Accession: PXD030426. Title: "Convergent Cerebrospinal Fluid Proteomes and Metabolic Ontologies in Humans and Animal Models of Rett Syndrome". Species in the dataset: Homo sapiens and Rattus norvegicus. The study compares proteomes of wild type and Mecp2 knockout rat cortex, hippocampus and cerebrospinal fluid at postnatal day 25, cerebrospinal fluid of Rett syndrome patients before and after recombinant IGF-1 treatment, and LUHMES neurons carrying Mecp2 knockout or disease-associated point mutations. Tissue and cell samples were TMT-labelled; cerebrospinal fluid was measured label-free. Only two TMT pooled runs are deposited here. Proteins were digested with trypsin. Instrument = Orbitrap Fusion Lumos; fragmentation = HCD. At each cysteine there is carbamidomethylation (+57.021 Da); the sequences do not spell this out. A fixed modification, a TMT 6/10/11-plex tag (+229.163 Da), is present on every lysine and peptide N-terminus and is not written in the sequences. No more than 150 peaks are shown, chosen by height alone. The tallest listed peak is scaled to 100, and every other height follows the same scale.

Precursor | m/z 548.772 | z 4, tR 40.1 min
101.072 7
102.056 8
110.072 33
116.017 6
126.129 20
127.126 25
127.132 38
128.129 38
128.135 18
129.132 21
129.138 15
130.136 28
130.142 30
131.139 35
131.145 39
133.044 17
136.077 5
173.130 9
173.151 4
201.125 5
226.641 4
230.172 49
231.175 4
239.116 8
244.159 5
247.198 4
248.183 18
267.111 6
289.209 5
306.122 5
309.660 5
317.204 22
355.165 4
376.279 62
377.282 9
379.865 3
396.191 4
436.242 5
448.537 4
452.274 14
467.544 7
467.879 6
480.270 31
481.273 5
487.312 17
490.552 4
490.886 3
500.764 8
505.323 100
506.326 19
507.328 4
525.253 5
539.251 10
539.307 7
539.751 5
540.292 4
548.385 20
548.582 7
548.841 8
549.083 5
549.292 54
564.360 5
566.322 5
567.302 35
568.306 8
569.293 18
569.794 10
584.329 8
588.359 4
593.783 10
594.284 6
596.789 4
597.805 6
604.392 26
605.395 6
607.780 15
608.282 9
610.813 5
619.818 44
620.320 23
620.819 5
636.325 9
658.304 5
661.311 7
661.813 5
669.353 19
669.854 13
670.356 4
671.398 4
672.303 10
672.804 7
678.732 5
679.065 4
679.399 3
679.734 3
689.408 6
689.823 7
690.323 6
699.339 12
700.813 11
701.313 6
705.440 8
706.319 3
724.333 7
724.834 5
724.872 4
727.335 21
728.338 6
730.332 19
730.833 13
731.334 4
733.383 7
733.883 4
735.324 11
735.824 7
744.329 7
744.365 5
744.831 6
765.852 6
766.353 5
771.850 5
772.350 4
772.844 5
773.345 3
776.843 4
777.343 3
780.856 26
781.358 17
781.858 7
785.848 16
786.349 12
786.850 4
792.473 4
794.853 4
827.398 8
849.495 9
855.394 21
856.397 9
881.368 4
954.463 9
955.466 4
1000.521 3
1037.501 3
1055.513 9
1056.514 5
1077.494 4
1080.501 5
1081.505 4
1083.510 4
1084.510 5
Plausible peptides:
1) SYSCQVTHEGSTVEK and a sodium ion in place of a proton (+21.982 Da), position not fixed by the fragments (prob. 90%)
Matched peaks: 376.28 y1 +K, 505.32 y2 +E, 604.39 y3 +V, 705.44 y4 +T, 792.47 y5 +S, 849.50 y6 +G, 1000.52 y7 +E(na), 500.76 y7++, 569.29 y8++ +H, 379.87 y8+++, 619.82 y9++ +T, 669.35 y10++ +V, 733.38 y11++ +Q, 317.20 b1 +S, 480.27 b2 +Y, 567.30 b3 +S, 727.34 b4 +C, 855.39 b5 +Q, 954.46 b6 +V, 1055.51 b7 +T, 596.79 b8++ +H, 672.30 b9++ +E(na), 700.81 b10++ +G, 744.33 b11++ +S, 794.85 b12++ +T, 487.31 y2-H2O, 244.16 y2-H2O++, 610.81 y9-H2O++, 724.87 y11-NH3++, 1037.50 b7-H2O, 735.32 b11-H2O++, 785.85 b12-H2O++, 289.21 a1, 452.27 a2, 539.31 a3, 699.34 a4, 827.40 a5, 173.13 int VT-CO, 201.13 int VT, 239.12 int TH, 101.07 immonium Q, 102.06 immonium E, 110.07 immonium H, 133.04 immonium C(cam), 136.08 immonium Y, 230.17 cleaved tag, 126.13 tag reporter, 127.13 tag reporter, 127.13 tag reporter, 128.13 tag reporter, 128.14 tag reporter, 129.13 tag reporter, 129.14 tag reporter, 130.14 tag reporter, 130.14 tag reporter, 131.14 tag reporter, 131.15 tag reporter, 231.18 cleaved tag 13C, 377.28 y1 13C, 481.27 b2 13C, 506.33 y2 13C, 507.33 y2 13C2, 568.31 b3 13C, 569.79 y8++ 13C, 605.40 y3 13C, 620.32 y9++ 13C, 620.82 y9++ 13C2, 669.85 y10++ 13C, 670.36 y10++ 13C2, 672.80 b9++ 13C, 701.31 b10++ 13C, 728.34 b4 13C, 733.88 y11++ 13C, 735.82 b11-H2O++ 13C, 744.83 b11++ 13C, 786.35 b12-H2O++ 13C, 786.85 b12-H2O++ 13C2, 856.40 b5 13C, 955.47 b6 13C, 1056.51 b7 13C